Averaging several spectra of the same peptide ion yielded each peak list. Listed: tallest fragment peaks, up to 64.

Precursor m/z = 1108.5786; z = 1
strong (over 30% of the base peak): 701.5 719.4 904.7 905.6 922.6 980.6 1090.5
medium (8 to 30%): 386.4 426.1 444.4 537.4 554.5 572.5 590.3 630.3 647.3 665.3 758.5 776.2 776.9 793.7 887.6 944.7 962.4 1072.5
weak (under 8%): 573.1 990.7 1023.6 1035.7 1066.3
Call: ADEKKFWGK
Probability correct: 99%
Next best: nothing close
Mods: none; Elemental formula: C52H77N13O14; Calculated monoisotopic mass: 1107.5713 Da; Share of listed intensity explained: 76%; Cleavages seen: 7 of 8
Annotation:
537.4 y4
665.3 y5
793.7 y6
922.6 y7
444.4 b4
572.5 b5
719.4 b6
905.6 b7
962.4 b8
904.7 y7-H2O
554.5 b5-H2O
701.5 b6-H2O
887.6 b7-H2O
944.7 b8-H2O
1090.5 precursor-H2O

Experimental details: The sample under study is from Bos taurus. Fragmentation was done with CID. Fragments were measured at unit resolution, so match them within 0.5 m/z.